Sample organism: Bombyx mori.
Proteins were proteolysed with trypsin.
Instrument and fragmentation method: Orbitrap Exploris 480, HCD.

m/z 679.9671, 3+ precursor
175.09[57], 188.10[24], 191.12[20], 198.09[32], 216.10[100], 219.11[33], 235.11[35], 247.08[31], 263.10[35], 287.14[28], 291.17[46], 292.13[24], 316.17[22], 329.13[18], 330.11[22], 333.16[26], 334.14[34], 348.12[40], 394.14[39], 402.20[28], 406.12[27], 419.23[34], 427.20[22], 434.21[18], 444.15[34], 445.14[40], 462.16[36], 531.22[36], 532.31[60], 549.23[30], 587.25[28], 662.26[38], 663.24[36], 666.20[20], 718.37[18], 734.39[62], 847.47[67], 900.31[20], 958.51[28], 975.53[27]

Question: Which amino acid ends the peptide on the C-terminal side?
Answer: Lysine, K.

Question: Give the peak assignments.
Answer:
m/z 291.17: y3
m/z 419.23: y4
m/z 532.31: y5
m/z 734.39: y6
m/z 847.47: y7
m/z 975.53: y8
m/z 406.12: b3
m/z 666.20: b5
m/z 900.31: b7
m/z 402.20: y4-NH3
m/z 958.51: y8-NH3

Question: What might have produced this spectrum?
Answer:
#1 MNC(cam)MEYAYQLW(ox)LQGSK, 90%

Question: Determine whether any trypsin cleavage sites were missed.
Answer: None.

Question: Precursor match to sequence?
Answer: Since the calculated m/z is 679.9671, the error works out to 0.0 ppm.

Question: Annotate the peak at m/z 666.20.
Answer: The ion observed at m/z 666.20 is b5. It represents the first 5 residues (MNCME), charge 1+.